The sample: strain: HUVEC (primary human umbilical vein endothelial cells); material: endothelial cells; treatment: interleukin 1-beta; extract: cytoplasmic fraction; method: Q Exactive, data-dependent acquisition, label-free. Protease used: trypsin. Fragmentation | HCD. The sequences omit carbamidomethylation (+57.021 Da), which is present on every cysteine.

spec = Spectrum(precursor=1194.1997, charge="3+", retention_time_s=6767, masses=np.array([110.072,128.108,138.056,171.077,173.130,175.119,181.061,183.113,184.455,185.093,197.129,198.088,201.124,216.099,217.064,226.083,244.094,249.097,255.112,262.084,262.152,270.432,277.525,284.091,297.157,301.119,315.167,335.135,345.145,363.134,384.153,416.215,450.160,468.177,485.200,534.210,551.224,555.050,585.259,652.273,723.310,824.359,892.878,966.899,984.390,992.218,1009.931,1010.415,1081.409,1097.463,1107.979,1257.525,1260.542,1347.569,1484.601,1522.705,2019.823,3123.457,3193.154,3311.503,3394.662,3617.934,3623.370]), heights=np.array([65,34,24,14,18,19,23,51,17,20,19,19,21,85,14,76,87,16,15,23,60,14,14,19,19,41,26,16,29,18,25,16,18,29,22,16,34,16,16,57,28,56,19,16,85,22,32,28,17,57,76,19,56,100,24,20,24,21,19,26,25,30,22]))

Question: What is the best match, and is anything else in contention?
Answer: {"VTNEGTTSTLTM[+15.9949]NPVSFGNEHSYLCTATCESR": "99%"}

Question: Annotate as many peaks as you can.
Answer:
ion	m/z
immonium H	110.072
a2	173.130
y1	175.119
b2-H2O	183.113
PV internal	197.129
TN-H2O internal	198.088
b2	201.124
TN internal	216.099
NE-H2O internal	226.083
NE internal	244.094
M[+15.9949]N internal	262.084
y2	262.152
b3-H2O	297.157
b3	315.167
TM[+15.9949]N internal	363.134
y4	551.224
b6-NH3	585.259
y5	652.273
y6	723.310
y7	824.359
y15^2	892.878
y8	984.390
y17^2	1009.931
y9	1097.463
y19^2	1107.979
y10	1260.542
y11	1347.569